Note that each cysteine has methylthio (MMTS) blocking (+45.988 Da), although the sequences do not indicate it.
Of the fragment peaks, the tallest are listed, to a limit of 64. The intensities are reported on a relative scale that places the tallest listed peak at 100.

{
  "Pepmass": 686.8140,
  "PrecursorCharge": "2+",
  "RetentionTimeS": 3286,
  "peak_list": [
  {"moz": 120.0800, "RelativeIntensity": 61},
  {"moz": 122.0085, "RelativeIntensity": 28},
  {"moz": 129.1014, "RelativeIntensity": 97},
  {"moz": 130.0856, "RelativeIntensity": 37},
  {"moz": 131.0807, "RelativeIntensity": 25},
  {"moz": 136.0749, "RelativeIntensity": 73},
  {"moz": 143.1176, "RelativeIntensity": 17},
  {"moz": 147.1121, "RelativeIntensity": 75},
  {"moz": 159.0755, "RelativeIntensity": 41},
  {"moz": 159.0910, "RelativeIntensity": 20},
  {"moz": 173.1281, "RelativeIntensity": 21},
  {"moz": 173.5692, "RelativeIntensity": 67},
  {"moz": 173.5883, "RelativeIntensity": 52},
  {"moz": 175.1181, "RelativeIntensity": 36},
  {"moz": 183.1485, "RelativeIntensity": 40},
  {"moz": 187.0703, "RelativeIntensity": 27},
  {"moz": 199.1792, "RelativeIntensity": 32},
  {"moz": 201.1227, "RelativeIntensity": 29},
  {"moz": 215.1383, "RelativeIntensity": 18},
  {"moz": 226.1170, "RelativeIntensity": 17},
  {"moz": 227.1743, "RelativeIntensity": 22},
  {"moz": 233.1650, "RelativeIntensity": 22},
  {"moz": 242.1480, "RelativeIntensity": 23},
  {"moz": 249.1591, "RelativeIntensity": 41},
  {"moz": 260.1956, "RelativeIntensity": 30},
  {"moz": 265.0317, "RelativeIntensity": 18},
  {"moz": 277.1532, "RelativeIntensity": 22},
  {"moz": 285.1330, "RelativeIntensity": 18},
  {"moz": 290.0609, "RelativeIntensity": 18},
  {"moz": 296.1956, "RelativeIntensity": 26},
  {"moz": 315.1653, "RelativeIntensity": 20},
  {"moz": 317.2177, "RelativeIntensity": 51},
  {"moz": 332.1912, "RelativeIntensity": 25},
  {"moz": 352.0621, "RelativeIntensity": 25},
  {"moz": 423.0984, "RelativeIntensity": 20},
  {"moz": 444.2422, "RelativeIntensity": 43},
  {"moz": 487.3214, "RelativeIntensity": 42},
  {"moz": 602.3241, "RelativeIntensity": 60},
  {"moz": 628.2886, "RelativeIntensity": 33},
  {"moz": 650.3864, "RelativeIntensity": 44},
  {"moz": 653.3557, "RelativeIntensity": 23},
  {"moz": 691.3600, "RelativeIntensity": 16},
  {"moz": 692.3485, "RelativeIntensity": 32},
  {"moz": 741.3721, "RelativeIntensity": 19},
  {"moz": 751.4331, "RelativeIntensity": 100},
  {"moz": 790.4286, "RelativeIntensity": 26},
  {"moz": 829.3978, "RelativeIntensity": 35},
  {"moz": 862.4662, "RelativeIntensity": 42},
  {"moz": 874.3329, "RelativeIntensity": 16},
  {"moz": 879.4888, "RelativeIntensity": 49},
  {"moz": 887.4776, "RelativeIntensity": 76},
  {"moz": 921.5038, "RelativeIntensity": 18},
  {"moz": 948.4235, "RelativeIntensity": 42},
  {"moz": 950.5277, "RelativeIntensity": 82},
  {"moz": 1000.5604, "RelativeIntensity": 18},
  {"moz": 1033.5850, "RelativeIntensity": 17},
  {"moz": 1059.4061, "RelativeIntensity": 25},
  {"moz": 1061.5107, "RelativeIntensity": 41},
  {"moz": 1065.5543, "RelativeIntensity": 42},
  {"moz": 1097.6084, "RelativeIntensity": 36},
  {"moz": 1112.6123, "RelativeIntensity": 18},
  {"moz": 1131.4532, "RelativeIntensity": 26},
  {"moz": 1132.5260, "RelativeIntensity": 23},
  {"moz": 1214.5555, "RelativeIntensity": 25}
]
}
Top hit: ASCDAQTYGIGLK
Probability correct: 99%
Modified residues: only the fixed ones
Theoretical neutral mass: 1371.6163 Da
Explained intensity: 41%
Bond coverage: 10 of 12
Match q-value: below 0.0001
Measured neutral mass: 1371.613 Da
Residues the ladder does not order: A1-S2, G9-I10
Peak identities: 147.1121 -> y1; 260.1956 -> y2; 317.2177 -> y3; 487.3214 -> y5; 650.3864 -> y6; 751.4331 -> y7; 879.4888 -> y8; 950.5277 -> y9; 1065.5543 -> y10; 1214.5555 -> y11; 159.0755 -> b2; 423.0984 -> b4; 129.1014 -> y1-H2O; 130.0856 -> y1-NH3; 862.4662 -> y8-NH3; 290.0609 -> b3-H2O; 131.0807 -> a2; 352.0621 -> int SCD; 136.0749 -> Imm-Y

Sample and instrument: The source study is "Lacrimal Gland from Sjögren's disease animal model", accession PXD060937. The sample material stems from Mus musculus. Experimental condition: material: lacrimal gland; strain: BALB/c; health: healthy control; time: 38 weeks of age; extract: urea lysate, S-Trap tryptic digest. The peptides come from proteins digested with trypsin. The mass spectrometer used was Orbitrap Fusion ETD, with HCD as the fragmentation method.